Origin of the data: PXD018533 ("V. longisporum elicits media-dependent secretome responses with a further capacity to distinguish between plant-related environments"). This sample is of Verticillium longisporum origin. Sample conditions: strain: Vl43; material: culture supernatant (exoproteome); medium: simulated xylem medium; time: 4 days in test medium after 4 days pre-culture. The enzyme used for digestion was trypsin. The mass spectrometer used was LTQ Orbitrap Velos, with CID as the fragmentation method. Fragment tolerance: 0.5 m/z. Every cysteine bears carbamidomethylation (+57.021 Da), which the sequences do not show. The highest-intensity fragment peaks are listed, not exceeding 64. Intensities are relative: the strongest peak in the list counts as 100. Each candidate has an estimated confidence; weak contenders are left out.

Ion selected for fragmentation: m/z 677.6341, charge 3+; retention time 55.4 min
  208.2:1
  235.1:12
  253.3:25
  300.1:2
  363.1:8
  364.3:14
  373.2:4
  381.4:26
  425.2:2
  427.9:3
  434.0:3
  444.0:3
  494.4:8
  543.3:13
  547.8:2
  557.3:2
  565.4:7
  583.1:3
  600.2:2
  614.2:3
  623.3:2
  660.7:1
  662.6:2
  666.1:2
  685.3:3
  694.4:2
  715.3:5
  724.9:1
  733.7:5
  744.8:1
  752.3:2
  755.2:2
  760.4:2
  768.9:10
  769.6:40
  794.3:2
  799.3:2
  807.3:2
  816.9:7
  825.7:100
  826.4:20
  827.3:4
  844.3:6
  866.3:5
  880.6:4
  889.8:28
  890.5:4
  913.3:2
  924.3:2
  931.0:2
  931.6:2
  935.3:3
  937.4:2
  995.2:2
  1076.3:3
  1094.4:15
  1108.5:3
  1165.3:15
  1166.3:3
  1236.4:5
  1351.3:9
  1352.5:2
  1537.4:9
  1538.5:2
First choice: WADAVGDESYAWDALQPH
Assignment confidence: 99%
Next best: n/a
PTMs: none | Calculated mass: 2029.8806 Da | Peptide ends: one end was not made by the enzyme | Residues whose order the peaks leave open: W1-D3, S9-Y10, P17-H18
Assignments:
  208.2:1 = unknown
  235.1:12 = y2-H2O
  253.3:25 = y2
  300.1:2 = unknown
  363.1:8 = y3-H2O
  364.3:14 = y3-NH3
  373.2:4 = b3
  381.4:26 = y3
  425.2:2 = unknown
  427.9:3 = unknown
  434.0:3 = y7^2
  444.0:3 = b4
  494.4:8 = y4
  543.3:13 = b5
  547.8:2 = b10^2
  557.3:2 = unknown
  565.4:7 = y5
  583.1:3 = unknown
  600.2:2 = b6
  614.2:3 = unknown
  623.3:2 = unknown
  660.7:1 = unknown
  662.6:2 = unknown
  666.1:2 = unknown
  685.3:3 = unknown
  694.4:2 = unknown
  715.3:5 = b7
  724.9:1 = unknown
  733.7:5 = b13^2
  744.8:1 = unknown
  752.3:2 = unknown
  755.2:2 = unknown
  760.4:2 = unknown
  768.9:10 = unknown
  769.6:40 = b14^2
  794.3:2 = y14^2
  799.3:2 = unknown
  807.3:2 = unknown
  816.9:7 = b15-H2O^2
  825.7:100 = b15^2
  826.4:20 = unknown
  827.3:4 = unknown
  844.3:6 = b8
  866.3:5 = y7
  880.6:4 = unknown
  889.8:28 = b16^2
  890.5:4 = unknown
  913.3:2 = unknown
  924.3:2 = unknown
  931.0:2 = unknown
  931.6:2 = unknown
  935.3:3 = unknown
  937.4:2 = y8
  995.2:2 = unknown
  1076.3:3 = unknown
  1094.4:15 = b10
  1108.5:3 = unknown
  1165.3:15 = b11
  1166.3:3 = b11 M+1
  1236.4:5 = unknown
  1351.3:9 = b12
  1352.5:2 = b12 M+1
  1537.4:9 = b14
  1538.5:2 = b14 M+1